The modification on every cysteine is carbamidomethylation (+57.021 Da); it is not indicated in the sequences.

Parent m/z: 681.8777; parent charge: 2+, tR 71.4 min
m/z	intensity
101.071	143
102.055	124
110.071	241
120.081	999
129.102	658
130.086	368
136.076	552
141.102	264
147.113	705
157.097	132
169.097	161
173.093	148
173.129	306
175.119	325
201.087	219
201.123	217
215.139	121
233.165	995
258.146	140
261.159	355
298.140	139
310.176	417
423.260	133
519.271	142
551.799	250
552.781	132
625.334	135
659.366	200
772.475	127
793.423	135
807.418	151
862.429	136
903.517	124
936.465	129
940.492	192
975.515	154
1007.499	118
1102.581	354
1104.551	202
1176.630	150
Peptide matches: {"LFSQDHLVIYK": 0.99}
PTMs: none
Chemical formula: C65H99N15O17
Backbone bonds with an ion: 6 of 10
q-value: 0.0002
Protein's organism: Homo sapiens
Identified fragments:
101.071	143	Imm-Q
102.055	124	?
110.071	241	Imm-H
120.081	999	Imm-F
129.102	658	y1-H2O
130.086	368	y1-NH3
136.076	552	Imm-Y
141.102	264	?
147.113	705	y1
157.097	132	?
169.097	161	?
173.093	148	?
173.129	306	?
175.119	325	?
201.087	219	?
201.123	217	?
215.139	121	?
233.165	995	a2
258.146	140	?
261.159	355	b2
298.140	139	?
310.176	417	y2
423.260	133	y3
519.271	142	?
551.799	250	y9++
552.781	132	?
625.334	135	y10++
659.366	200	?
772.475	127	y6
793.423	135	?
807.418	151	?
862.429	136	?
903.517	124	?
936.465	129	?
940.492	192	b8
975.515	154	?
1007.499	118	?
1102.581	354	y9
1104.551	202	?
1176.630	150	?

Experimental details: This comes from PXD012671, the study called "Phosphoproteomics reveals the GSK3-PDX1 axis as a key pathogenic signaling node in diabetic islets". Species listed for the study: Homo sapiens and Mus musculus. Recorded for this sample: material: pancreatic islets. Digestion enzyme: trypsin. Instrument: Q Exactive; fragmentation: HCD.